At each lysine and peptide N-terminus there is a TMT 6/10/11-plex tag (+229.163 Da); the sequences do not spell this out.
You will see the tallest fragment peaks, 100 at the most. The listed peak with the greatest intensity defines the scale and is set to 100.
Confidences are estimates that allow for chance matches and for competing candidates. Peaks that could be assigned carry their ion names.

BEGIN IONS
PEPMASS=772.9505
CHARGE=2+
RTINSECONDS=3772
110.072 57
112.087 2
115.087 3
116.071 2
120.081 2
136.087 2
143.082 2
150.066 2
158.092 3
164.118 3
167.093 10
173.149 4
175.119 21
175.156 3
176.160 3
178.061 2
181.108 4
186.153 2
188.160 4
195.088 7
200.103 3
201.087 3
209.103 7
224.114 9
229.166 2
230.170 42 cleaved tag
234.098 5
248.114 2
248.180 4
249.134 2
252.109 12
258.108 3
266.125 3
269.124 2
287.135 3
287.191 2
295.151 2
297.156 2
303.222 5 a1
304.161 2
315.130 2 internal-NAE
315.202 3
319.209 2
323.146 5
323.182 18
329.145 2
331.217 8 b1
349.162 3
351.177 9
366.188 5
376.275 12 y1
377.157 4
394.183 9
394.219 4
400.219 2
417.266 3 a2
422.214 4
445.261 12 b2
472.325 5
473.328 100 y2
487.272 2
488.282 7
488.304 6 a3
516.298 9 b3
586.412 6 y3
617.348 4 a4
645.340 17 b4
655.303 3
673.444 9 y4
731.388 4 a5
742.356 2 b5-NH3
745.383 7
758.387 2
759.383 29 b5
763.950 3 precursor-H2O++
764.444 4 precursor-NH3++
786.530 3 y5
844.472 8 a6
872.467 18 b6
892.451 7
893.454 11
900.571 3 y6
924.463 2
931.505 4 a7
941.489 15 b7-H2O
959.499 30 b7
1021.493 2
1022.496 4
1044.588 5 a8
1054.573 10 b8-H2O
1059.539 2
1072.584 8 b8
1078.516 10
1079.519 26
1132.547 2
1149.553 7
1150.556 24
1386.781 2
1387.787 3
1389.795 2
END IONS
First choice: TNAENISIPK, probability 99%
Mods: only the fixed ones | Chemical formula: C62[13C]8H119N15[15N]2O21 | Calculated mass: 1543.8976 Da | Error: -7.2 ppm | Explained intensity: 49% | Bond coverage: 9 of 9 | From protein: Nebulin (NEB, F6U1P4) | Organism: Equus caballus | Precursor neutral mass: 1543.886 Da | Residues whose order the peaks leave open: none

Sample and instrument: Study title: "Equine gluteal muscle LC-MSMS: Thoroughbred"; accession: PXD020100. The sample was obtained from Equus caballus. Cleaved with trypsin. The peptides were measured on Q Exactive HF.